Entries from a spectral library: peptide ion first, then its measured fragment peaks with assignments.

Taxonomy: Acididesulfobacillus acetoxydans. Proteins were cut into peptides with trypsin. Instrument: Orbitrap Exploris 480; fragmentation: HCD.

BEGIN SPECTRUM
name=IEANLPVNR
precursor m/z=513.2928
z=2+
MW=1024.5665
# Product m/z, RA, Ion
923.454, 3, 
912.492, 37, y8
895.456, 4, 
894.476, 5, y8-H2O
868.411, 5, 
850.396, 4, 
791.385, 24, 
783.451, 100, y7
766.415, 11, 
748.375, 5, 
712.414, 30, y6
699.384, 3, 
676.358, 8, 
598.370, 23, y5
504.242, 20, 
503.760, 5, 
491.246, 5, 
490.741, 3, 
488.821, 3, 
485.286, 97, y4
478.252, 3, 
468.256, 5, y4-NH3
453.238, 3, 
439.234, 3, 
428.215, 7, b4
423.237, 4, 
404.710, 5, 
383.195, 4, 
347.195, 76, 
338.679, 6, 
315.130, 8, int. EAN
314.172, 7, b3
297.121, 6, int. EAN-H2O
280.550, 3, 
268.164, 3, 
246.157, 3, 
244.166, 44, 
243.135, 49, b2
226.155, 5, 
217.101, 8, 
215.140, 44, a2
197.129, 4, int. PV
189.106, 32, 
186.089, 7, int. AN
183.114, 4, 
175.120, 30, y1
172.080, 6, 
158.092, 4, y1-NH3
147.113, 5, 
130.087, 3, 
129.103, 16, 
128.961, 3, 
120.081, 13, 
112.087, 3, immonium R-NH3
110.072, 10, 
102.056, 4, immonium E
END SPECTRUM
Confidence: near certain